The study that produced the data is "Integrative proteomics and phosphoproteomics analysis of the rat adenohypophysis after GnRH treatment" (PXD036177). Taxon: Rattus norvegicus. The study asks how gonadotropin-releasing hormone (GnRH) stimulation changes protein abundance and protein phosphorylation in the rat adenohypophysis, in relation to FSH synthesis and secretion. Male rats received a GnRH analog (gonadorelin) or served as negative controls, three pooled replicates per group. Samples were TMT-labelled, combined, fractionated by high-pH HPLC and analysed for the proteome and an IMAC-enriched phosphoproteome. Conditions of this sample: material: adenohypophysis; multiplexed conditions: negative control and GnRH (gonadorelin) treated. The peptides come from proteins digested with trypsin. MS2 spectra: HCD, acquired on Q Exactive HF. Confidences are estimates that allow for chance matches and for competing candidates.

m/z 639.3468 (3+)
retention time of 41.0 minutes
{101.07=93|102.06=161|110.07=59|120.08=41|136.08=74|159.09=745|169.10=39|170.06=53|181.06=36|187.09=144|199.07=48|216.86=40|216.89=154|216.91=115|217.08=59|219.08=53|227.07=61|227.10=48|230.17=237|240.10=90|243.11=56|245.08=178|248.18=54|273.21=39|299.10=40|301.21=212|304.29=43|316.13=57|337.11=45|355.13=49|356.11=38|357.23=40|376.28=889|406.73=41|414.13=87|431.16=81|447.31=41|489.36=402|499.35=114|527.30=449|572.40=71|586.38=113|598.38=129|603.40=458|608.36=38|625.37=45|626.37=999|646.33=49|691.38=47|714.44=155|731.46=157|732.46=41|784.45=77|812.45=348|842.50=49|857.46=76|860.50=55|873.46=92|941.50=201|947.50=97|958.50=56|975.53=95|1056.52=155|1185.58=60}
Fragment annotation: {"y1 +K[TMT6plex]": 376.28, "y2 +L": 489.36, "y3 +N": 603.40, "y4 +Q": 731.46, "y5 +E": 860.50, "y6 +D": 975.53, "b1 +[TMT6plex]-A": 301.21, "b3 +PE": 527.30, "b4 +V": 626.37, "b5 +W": 812.45, "b6 +E": 941.50, "b7 +D": 1056.52, "b8 +E": 1185.58, "y3-NH3": 586.38, "y4-NH3": 714.44, "y5-H2O": 842.50, "y6-NH3": 958.50, "b4-H2O": 608.36, "a1": 273.21, "a4": 598.38, "a5": 784.45, "internal-ED-CO": 217.08, "internal-ED-H2O": 227.07, "internal-PE": 227.10, "internal-QN": 243.11, "internal-ED": 245.08, "internal-WE": 316.13, "internal-WED": 431.16, "Q immonium": 101.07, "E immonium": 102.06, "W immonium": 159.09, "cleaved tag": 230.17}
Suggested sequence: [TMT6plex]-APEVWEDEQNLK[TMT6plex]
Conf.: 99%
Other contenders: none in contention
Mods: a TMT 6/10/11-plex tag on the N-terminus and a TMT 6/10/11-plex tag on K12 | Formula: C80[13C]8H136N18[15N]2O27 | Calculated mass: 1915.0093 Da | Precursor mass error: +4.8 ppm | Source protein: Receptor-type tyrosine-protein phosphatase N2 (Ptprn2, Q63475) | Location: 466-477 | Protein's organism: Rattus norvegicus | Observed mass: 1915.019 Da | Order not fixed by the main ion series: P2-E3